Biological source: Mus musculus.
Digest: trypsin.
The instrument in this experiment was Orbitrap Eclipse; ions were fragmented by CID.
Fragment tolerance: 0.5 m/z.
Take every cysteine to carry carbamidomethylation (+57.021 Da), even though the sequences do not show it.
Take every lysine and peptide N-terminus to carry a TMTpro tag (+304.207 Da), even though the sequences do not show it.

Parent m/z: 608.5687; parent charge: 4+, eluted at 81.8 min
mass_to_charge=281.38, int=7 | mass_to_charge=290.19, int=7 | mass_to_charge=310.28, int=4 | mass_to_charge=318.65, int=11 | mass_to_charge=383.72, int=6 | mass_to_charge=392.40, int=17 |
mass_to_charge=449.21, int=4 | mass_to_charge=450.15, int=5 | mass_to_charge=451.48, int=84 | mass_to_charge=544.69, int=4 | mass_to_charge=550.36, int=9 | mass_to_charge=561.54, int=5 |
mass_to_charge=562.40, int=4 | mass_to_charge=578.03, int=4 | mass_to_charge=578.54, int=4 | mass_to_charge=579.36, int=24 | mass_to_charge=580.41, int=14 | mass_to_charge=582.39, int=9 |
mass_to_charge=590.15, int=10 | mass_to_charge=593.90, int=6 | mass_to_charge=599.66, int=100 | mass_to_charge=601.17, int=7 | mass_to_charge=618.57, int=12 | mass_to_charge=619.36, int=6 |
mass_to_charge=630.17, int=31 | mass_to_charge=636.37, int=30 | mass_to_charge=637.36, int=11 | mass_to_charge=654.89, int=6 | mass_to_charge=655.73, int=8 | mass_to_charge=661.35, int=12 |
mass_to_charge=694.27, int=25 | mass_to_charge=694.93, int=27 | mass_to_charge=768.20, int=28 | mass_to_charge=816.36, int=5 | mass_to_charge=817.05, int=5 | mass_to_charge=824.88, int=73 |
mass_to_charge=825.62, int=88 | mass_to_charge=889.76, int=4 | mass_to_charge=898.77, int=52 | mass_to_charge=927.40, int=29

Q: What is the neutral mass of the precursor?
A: Neutral mass: 2430.246 Da; formula: (m/z − 1.00728) × 4.

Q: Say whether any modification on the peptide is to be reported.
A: No modification to report.

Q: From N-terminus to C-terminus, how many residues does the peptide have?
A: Its length is 15 residues.

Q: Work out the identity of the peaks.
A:
m/z 290.19: y2(2+)
m/z 318.65: y3(2+)
m/z 392.40: y4(2+)
m/z 449.21: y5(2+)
m/z 451.48: y1
m/z 544.69: b6(2+)
m/z 579.36: y2
m/z 630.17: b8(2+)
m/z 636.37: y3
m/z 637.36: y3+i
m/z 694.27: b9(2+)
m/z 768.20: b10(2+)
m/z 824.88: b11(2+)
m/z 898.77: b12(2+)
m/z 927.40: b13(2+)

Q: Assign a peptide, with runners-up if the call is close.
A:
* VLCHNCAVEFNFGQK 0.99

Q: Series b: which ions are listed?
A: b6, b8, b9, b10, b11, b12 and b13.

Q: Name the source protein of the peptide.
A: Heterogeneous nuclear ribonucleoprotein U (Hnrnpu, Q8VEK3), residues 424 to 438.

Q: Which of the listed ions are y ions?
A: y1, y2, y3, y4 and y5.